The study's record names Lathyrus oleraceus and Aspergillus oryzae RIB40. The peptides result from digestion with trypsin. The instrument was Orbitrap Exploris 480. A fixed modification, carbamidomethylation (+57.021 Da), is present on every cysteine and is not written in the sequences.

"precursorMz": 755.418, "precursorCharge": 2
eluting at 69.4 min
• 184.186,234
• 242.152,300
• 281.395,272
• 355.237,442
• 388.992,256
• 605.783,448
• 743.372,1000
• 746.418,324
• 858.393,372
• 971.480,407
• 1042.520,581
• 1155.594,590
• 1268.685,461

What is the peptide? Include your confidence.
- QLLLAIDPDDIQR: 99%

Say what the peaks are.
242.152 (b2), 355.237 (b3), 743.372 (y6), 746.418 (prec-H2O++), 858.393 (y7), 971.480 (y8), 1042.520 (y9), 1155.594 (y10), 1268.685 (y11)

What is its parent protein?
DNA, SC023 (AO090023000743, Q2UGR6, Aspergillus oryzae), residues 491 to 503.

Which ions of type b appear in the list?
b2 and b3.

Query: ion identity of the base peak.
The peak at m/z 743.372 is assigned to y6, which represents the last 6 residues (PDDIQR), charge 1+.